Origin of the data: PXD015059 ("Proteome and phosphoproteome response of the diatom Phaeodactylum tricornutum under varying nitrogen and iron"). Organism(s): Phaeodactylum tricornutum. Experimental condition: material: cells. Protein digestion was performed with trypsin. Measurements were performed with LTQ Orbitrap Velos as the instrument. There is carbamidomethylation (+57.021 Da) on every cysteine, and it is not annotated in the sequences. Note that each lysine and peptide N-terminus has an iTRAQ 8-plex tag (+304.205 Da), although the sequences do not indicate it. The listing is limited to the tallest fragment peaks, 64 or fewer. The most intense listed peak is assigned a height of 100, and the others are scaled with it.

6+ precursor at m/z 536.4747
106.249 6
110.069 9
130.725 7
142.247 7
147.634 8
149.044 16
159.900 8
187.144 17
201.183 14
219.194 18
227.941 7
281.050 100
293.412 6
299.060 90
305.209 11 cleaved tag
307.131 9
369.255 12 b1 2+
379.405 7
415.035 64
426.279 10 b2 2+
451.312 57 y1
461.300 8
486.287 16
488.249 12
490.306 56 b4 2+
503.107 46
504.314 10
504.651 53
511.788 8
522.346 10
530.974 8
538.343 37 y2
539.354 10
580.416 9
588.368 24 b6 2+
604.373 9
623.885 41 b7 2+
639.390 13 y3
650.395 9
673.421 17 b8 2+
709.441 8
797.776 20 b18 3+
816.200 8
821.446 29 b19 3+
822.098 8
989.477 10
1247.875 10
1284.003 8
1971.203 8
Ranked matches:
#1 KNAGPVAVTIETTRGDDGALTSK (firm, 99%)
Modified residues: only the fixed ones | Matched intensity: 33% | Bond coverage: 11 of 22 | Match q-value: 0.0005 | Source protein: Uncharacterized protein (PHATRDRAFT_50236, B7GDE6) | Organism: Phaeodactylum tricornutum | Precursor neutral mass: 3212.805 Da | Residues the ladder does not order: A3-G4, P5-V6, T9-G18